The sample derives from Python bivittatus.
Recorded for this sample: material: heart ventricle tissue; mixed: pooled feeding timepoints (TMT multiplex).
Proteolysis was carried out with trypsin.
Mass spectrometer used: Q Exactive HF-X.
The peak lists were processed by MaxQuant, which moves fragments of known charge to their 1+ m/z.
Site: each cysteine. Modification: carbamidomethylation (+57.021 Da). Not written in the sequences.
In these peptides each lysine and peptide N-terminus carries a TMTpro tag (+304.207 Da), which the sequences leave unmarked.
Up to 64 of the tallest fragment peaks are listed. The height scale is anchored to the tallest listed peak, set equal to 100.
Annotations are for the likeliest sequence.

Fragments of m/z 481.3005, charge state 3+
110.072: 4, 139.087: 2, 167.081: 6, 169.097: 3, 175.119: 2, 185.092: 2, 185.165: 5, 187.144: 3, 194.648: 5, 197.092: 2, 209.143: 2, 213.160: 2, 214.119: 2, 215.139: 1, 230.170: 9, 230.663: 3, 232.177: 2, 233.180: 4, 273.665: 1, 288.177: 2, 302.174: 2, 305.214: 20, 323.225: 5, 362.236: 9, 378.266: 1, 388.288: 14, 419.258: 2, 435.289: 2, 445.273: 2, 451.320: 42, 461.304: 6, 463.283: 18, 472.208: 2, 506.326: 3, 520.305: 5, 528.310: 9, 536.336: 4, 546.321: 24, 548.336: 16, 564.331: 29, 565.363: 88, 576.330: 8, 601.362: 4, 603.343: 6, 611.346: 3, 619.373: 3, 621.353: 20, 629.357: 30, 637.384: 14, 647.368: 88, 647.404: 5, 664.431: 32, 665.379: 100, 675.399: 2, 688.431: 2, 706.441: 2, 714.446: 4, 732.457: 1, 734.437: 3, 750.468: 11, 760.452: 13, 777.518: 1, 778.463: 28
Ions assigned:
451.320 → y1 +K
565.363 → y2 +N
664.431 → y3 +V
777.518 → y4 +I
362.236 → b1 +G
463.283 → b2 +T
564.331 → b3 +T
665.379 → b4 +T
778.463 → b5 +I
548.336 → y2-NH3
647.404 → y3-NH3
445.273 → b2-H2O
546.321 → b3-H2O
647.368 → b4-H2O
760.452 → b5-H2O
435.289 → a2
536.336 → a3
637.384 → a4
750.468 → a5
185.165 → int. IV-CO
187.144 → int. TI-CO
213.160 → int. IV
214.119 → int. VN
215.139 → int. TI
305.214 → intact tag
Top hit: GTTTIVNK - 99%
PTMs: only the fixed ones
Elemental formula: C51[13C]14H114N12[15N]4O19
Calculated mass: 1440.8797 Da
Cleavages seen: 7 of 7
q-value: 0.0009
Protein: Tropomodulin-1 isoform X2 (TMOD1, A0A9F5JAH7)
Residues: 151-158
Neutral mass: 1440.880 Da
Order not shown by the fragments: none